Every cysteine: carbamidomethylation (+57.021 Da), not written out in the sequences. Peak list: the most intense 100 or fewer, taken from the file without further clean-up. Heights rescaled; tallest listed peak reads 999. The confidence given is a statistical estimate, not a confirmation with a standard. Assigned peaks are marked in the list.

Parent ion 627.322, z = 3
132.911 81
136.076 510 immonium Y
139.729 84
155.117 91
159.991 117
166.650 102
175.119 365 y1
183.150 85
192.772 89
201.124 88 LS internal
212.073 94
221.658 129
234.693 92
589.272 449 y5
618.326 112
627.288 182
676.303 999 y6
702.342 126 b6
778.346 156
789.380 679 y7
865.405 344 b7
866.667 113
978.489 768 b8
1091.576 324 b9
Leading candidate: DTSRLEYLILSGNQDR
Reliability: high
Calculated mass: 1878.9436 Da
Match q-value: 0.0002
From protein: Protocadherin Fat 2 (FAT2, Q9NYQ8)
Location: 2410-2425

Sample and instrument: The material is from Homo sapiens. Experimental condition: material: cerebrospinal fluid. The enzyme used for digestion was trypsin. Data acquired on Q Exactive. Multiply charged fragments may be listed at their singly charged m/z, since the data were charge-deconvoluted.